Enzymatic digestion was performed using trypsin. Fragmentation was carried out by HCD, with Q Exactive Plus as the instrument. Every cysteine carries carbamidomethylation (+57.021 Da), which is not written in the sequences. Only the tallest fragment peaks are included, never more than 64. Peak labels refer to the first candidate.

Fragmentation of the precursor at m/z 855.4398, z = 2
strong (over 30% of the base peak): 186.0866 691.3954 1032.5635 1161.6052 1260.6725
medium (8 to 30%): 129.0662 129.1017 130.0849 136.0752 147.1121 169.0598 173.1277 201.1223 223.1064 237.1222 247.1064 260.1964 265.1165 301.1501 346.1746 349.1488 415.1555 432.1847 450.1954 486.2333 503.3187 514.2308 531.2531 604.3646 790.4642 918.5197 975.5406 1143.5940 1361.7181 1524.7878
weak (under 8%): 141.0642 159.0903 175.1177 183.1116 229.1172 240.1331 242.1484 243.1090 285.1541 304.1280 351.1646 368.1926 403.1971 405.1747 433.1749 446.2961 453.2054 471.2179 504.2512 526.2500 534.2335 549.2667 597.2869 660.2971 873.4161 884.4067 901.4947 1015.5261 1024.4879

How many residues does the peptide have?
Length: 17 residues.

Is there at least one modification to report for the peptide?
No, nothing to report.

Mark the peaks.
y1 +K (147.1121), y2 +L (260.1964), y4 +SV (446.2961), y5 +G (503.3187), y6 +T (604.3646), y7 +S (691.3954), y8 +V (790.4642), y9 +Q (918.5197), y10 +G (975.5406), y11 +G (1032.5635), y12 +E (1161.6052), y13 +V (1260.6725), y14 +T (1361.7181), y15 +Y (1524.7878), b2 +GQ (186.0866), b3 +Y (349.1488), b4 +T (450.1954), b5 +V (549.2667), y1-H2O (129.1017), y1-NH3 (130.0849), y9-NH3 (901.4947), y11-NH3 (1015.5261), y12-H2O (1143.5940), b2-NH3 (169.0598), b4-H2O (432.1847), b4-NH3 (433.1749), b5-H2O (531.2531), b6-H2O (660.2971), int TV-CO (173.1277), int TV-H2O (183.1116), int TV (201.1223), int VE (229.1172), int YT-CO (237.1222), int GGQ (243.1090), int YT-H2O (247.1064), int YT (265.1165), int GQV (285.1541), immonium Y (136.0752)

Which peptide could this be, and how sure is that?
  GQYTVEGGQVSTGSVLK: confident, 99%

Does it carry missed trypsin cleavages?
None were missed.